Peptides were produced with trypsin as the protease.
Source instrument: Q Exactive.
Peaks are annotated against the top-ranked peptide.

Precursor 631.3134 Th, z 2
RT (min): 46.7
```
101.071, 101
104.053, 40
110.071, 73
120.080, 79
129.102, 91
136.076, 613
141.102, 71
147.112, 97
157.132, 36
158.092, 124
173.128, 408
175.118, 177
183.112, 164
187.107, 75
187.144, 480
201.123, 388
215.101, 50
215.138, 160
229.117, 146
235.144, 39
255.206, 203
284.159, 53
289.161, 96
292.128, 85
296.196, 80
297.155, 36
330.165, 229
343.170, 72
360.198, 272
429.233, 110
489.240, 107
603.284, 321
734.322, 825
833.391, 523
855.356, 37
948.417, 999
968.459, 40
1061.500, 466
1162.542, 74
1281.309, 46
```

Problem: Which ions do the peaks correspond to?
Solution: 175.12 y1 +R | 289.16 y3 +GG | 360.20 y4 +A | 489.24 y5 +E | 603.28 y6 +N | 734.32 y7 +M | 833.39 y8 +V | 948.42 y9 +D | 1061.50 y10 +I | 1162.54 y11 +T | 201.12 b2 +VT | 429.23 b4 +ID | 158.09 y1-NH3 | 343.17 y4-NH3 | 183.11 b2-H2O | 296.20 b3-H2O | 173.13 a2 | 187.11 DV-CO internal | 187.14 TI-CO internal | 215.10 DV internal | 215.14 TI internal | 229.12 ID internal | 330.17 TID internal | 104.05 Imm-M

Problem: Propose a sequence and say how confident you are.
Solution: VTIDVMNEAGGR 99%

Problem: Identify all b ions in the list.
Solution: b2 and b4.

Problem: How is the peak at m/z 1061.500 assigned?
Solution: m/z 1061.500 represents y10, namely the last 10 residues (IDVMNEAGGR), charge 1+.

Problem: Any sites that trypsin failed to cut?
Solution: It has none.

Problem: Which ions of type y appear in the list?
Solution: y1, y3, y4, y5, y6, y7, y8, y9, y10 and y11.